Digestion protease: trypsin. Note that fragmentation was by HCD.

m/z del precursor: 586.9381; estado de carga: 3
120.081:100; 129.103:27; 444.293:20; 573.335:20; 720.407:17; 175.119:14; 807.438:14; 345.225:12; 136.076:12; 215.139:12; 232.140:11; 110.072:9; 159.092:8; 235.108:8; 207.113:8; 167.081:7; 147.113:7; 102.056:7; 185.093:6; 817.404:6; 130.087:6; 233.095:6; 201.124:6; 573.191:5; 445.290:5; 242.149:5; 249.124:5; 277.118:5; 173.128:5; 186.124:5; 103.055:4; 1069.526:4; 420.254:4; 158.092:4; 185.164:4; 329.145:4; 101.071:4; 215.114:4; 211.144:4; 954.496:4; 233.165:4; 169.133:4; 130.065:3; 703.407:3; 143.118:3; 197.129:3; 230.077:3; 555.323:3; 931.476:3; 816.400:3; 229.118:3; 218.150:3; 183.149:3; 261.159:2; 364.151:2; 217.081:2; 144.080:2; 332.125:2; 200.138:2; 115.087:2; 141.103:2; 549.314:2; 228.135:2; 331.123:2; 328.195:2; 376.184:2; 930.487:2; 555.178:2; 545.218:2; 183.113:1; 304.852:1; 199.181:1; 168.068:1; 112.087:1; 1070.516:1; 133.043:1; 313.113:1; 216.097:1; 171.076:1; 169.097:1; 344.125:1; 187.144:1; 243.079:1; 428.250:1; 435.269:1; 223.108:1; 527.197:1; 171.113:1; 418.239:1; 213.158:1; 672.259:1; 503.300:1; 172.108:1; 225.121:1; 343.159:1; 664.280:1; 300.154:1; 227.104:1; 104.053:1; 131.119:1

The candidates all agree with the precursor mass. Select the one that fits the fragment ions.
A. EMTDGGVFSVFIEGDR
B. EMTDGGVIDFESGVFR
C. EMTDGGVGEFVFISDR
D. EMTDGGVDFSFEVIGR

Choice D, EMTDGGVDFSFEVIGR. A count of matched b and y ions gives 2 for A, 2 for B, 2 for C and 9 for D.

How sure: 0.99
Explained peaks:
| m/z | ion |
|---|---|
| 102.06 | a1 |
| 104.05 | imm(M) |
| 112.09 | imm(R-NH3) |
| 120.08 | imm(F) |
| 143.12 | IG-CO internal |
| 158.09 | y1-NH3 |
| 171.11 | IG internal |
| 175.12 | y1 |
| 185.16 | VI-CO internal |
| 201.12 | EV-CO internal |
| 207.11 | FS-CO internal |
| 213.16 | VI internal |
| 215.11 | y2-NH3 |
| 217.08 | TD internal |
| 229.12 | EV internal |
| 230.08 | DGG internal |
| 232.14 | y2 |
| 233.10 | a2 |
| 235.11 | FS internal |
| 243.08 | b2-H2O |
| 249.12 | FE-CO internal |
| 277.12 | FE internal |
| 328.20 | y3-NH3 |
| 329.15 | DGGV internal |
| 331.12 | TDGG internal |
| 344.13 | b3-H2O |
| 345.23 | y3 |
| 364.15 | SFE internal |
| 376.18 | FEV internal |
| 444.29 | y4 |
| 555.32 | y5-H2O |
| 573.19 | b6-H2O |
| 573.34 | y5 |
| 672.26 | b7-H2O |
| 720.41 | y6 |
| 807.44 | y7 |
| 954.50 | y8 |
| 1069.53 | y9 |